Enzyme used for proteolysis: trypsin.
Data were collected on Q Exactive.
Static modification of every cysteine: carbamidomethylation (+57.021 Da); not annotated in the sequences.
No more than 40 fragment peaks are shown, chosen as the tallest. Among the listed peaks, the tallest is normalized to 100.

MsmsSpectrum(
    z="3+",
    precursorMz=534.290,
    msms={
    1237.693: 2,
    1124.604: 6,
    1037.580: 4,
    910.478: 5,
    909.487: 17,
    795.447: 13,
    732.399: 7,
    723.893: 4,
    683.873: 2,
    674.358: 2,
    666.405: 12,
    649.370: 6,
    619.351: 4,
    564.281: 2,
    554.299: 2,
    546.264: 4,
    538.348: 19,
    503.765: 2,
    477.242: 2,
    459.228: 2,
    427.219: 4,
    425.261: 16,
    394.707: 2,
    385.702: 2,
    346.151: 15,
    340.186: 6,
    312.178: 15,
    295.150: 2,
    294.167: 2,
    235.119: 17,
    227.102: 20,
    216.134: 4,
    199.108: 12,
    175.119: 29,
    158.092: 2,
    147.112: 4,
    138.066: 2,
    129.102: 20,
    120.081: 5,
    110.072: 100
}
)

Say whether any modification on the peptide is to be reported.
No, none.

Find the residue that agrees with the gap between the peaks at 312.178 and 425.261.
The two peaks differ by 113.083; this matches leucine or isoleucine (L/I), residue mass 113.084.

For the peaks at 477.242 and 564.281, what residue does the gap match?
The separation is 87.039, consistent with serine (S) at residue mass 87.032.

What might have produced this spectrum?
#1 HPELSKNEQLIHR	very strong

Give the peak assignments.
imm(H) (110.072); y1-NH3 (158.092); y1 (175.119); int(PE-CO) (199.108); int(SK) (216.134); int(PE) (227.102); b2 (235.119); y2-H2O (294.167); y2-NH3 (295.150); y2 (312.178); int(PEL) (340.186); b3-H2O (346.151); b7-H2O++ (394.707); y3 (425.261); int(PELS) (427.219); b4-H2O (459.228); b4 (477.242); y4 (538.348); b5-H2O (546.264); y9-NH3++ (554.299); b5 (564.281); y10++ (619.351); y5-NH3 (649.370); y5 (666.405); b6-H2O (674.358); y11++ (683.873); y12-NH3++ (723.893); y12++ (732.399); y6 (795.447); y7 (909.487); y8 (1037.580); y9 (1124.604); y10 (1237.693)

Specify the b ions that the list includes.
b2, b4 and b5.

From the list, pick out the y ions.
y1, y2, y3, y4, y5, y6, y7, y8, y9, y10, y11 and y12.

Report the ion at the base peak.
The ion imm(H) gives the peak at m/z 110.072; it corresponds to the immonium ion of histidine.

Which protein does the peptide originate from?
Malate dehydrogenase (tca-15, Q7S1D6), residues 210 to 222.